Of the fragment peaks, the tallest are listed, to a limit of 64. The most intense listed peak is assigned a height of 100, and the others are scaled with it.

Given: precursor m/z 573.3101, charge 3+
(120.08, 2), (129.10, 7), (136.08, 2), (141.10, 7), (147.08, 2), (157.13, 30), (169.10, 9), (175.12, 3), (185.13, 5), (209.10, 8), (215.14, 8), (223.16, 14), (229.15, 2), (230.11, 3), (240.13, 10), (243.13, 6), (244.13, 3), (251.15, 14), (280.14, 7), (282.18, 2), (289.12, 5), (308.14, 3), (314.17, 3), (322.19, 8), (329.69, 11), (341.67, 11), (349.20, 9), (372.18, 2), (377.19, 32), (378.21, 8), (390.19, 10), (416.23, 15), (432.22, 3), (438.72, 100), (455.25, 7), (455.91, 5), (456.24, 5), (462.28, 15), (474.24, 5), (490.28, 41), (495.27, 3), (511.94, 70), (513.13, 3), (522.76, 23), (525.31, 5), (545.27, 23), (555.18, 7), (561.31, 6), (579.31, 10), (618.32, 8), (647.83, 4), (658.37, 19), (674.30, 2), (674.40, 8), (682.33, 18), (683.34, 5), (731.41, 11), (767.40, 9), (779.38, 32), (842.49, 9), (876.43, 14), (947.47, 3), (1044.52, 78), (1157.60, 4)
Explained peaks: 175.12 (y1), 416.23 (y4), 545.27 (y5), 682.33 (y6), 341.67 (y6++), 779.38 (y7), 390.19 (y7++), 876.43 (y8), 438.72 (y8++), 947.47 (y9), 474.24 (y9++), 1044.52 (y10), 522.76 (y10++), 1157.60 (y11), 579.31 (y11++), 647.83 (y12++), 767.40 (y15++), 511.94 (y15+++), 185.13 (b2), 282.18 (b3), 561.31 (b6), 674.40 (b7), 842.49 (b9), 157.13 (a2), 141.10 (internal-PA-CO), 169.10 (internal-PA), 209.10 (internal-AH), 223.16 (internal-HI-CO), 240.13 (internal-PAA), 251.15 (internal-HI), 280.14 (internal-AAH), 322.19 (internal-AHI), 377.19 (internal-PAAH), 490.28 (internal-PAAHI)
Proposed sequence: ALPAAHIPAPPHEGSPR (firm)
Mods: none
Molecular formula: C77H120N24O21
Theoretical neutral mass: 1716.9060 Da
Error: +1.4 ppm
Cleavages seen: 12 of 16
Protein: Zinc finger protein with KRAB and SCAN domains 1 (ZKSCAN1, P17029)
Protein's organism: Homo sapiens
Measured neutral mass: 1716.908 Da
Order not shown by the fragments: A1-L2, G14-P16

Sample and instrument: Sample organism: Homo sapiens. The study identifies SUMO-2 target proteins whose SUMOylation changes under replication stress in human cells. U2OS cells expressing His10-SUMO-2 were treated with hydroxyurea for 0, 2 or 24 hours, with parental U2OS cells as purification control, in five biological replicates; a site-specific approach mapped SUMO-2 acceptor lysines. Proteins were digested with trypsin. Acquired with HCD fragmentation.